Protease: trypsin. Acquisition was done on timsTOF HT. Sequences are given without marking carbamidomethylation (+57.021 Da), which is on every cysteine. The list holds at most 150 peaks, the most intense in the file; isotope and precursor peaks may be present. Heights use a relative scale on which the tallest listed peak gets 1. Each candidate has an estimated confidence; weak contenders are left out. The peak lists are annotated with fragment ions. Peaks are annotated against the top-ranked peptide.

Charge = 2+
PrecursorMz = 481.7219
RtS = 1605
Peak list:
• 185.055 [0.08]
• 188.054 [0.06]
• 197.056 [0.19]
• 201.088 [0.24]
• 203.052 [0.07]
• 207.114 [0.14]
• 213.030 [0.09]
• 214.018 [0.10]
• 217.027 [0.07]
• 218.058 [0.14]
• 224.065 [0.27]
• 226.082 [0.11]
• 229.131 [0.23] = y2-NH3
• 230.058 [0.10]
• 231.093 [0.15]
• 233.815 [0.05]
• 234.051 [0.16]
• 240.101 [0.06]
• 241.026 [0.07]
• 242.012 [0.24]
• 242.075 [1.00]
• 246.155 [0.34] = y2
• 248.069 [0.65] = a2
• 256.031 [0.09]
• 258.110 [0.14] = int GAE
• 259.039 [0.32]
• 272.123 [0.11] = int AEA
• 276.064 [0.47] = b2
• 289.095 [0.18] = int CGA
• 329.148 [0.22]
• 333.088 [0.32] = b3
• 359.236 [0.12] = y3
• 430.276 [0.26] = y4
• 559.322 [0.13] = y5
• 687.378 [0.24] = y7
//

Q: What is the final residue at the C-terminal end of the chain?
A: R, that is, arginine.

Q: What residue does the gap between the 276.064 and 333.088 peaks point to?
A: Difference 57.024, in line with glycine (G) (residue mass 57.021).

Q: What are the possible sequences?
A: DCGAEALAR
ID confidence: 99%

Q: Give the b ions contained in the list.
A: b2 and b3.

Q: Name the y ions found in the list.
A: y2, y3, y4, y5 and y7.